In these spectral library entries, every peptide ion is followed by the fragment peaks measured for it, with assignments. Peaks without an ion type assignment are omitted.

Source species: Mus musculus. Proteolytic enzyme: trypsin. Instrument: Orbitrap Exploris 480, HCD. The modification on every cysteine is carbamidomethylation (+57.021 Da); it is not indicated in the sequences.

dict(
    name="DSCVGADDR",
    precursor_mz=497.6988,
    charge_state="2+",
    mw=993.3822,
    peakList=[(133.04, 41, "immonium C(cam)"), (175.07, 17, "a2"), (175.12, 45, "y1"), (290.15, 44, "y2"), (345.09, 32, "b3-H2O"), (533.23, 100, "y5"), (632.30, 40, "y6"), (792.33, 15, "y7")]
)
Posterior probability: 0.99

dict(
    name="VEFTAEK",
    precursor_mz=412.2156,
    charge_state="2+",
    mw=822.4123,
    peakList=[(120.08, 100, "immonium F"), (129.10, 71, "y1-H2O"), (130.09, 29, "y1-NH3"), (147.11, 42, "y1"), (201.12, 51, "a2"), (229.12, 17, "b2"), (347.19, 16, "y3"), (595.31, 25, "y5"), (724.35, 24, "y6")]
)
Posterior probability: 0.90

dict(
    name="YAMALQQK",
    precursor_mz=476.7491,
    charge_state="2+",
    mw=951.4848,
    peakList=[(129.10, 29, "y1-H2O"), (130.09, 11, "y1-NH3"), (136.08, 100, "immonium Y"), (147.11, 21, "y1"), (203.08, 8, "AM internal"), (207.11, 39, "a2"), (235.11, 19, "b2"), (257.16, 5, "y2-H2O"), (258.14, 9, "y2-NH3"), (275.17, 8, "y2"), (386.20, 10, "y3-NH3"), (403.23, 5, "y3"), (516.31, 10, "y4"), (587.35, 14, "y5"), (718.39, 18, "y6"), (789.42, 11, "y7")]
)
Posterior probability: 0.99

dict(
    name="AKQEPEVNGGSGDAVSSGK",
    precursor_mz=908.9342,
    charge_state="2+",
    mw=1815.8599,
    peakList=[(129.10, 37, "y1-H2O"), (147.11, 7, "y1"), (200.14, 25, "b2"), (204.13, 11, "y2"), (227.10, 10, "EP internal"), (258.11, 20, "QE internal"), (291.17, 18, "y3"), (310.19, 9, "b3-H2O"), (311.17, 7, "b3-NH3"), (326.17, 7, "PEV internal"), (328.20, 27, "b3"), (378.20, 50, "y4"), (439.23, 10, "b4-H2O"), (440.21, 13, "b4-NH3"), (457.24, 35, "b4"), (477.27, 10, "y5"), (548.31, 21, "y6"), (680.82, 18, "y15 2+"), (720.36, 12, "y8"), (782.40, 9, "b7"), (800.37, 9, "y17-H2O 2+"), (864.41, 10, "y10"), (899.94, 9, "p-H2O 2+"), (900.43, 12, "p-NH3 2+"), (921.43, 31, "y11"), (1035.47, 41, "y12"), (1134.53, 14, "y13"), (1263.59, 7, "y14"), (1342.63, 9, "y15-H2O"), (1360.63, 100, "y15"), (1489.69, 11, "y16")]
)
Posterior probability: 0.99

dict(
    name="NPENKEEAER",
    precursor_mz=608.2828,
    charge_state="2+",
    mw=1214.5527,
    peakList=[(175.12, 29, "y1"), (184.11, 6, "a2"), (195.08, 17, "b2-NH3"), (199.11, 14, "PE-CO internal"), (212.10, 15, "b2"), (227.10, 9, "PE internal"), (243.15, 7, "NK internal"), (324.12, 12, "b3-NH3"), (341.15, 17, "b3"), (375.20, 19, "y3"), (493.73, 10, "y8-H2O 2+"), (502.73, 10, "y8 2+"), (504.24, 24, "y4"), (542.75, 24, "y9-NH3 2+"), (551.26, 100, "y9 2+"), (599.27, 11, "p-H2O 2+"), (599.77, 25, "p-NH3 2+"), (633.28, 36, "y5"), (761.38, 23, "y6"), (858.39, 12, "y7-NH3"), (875.42, 55, "y7"), (1004.46, 27, "y8")]
)
Posterior probability: 0.99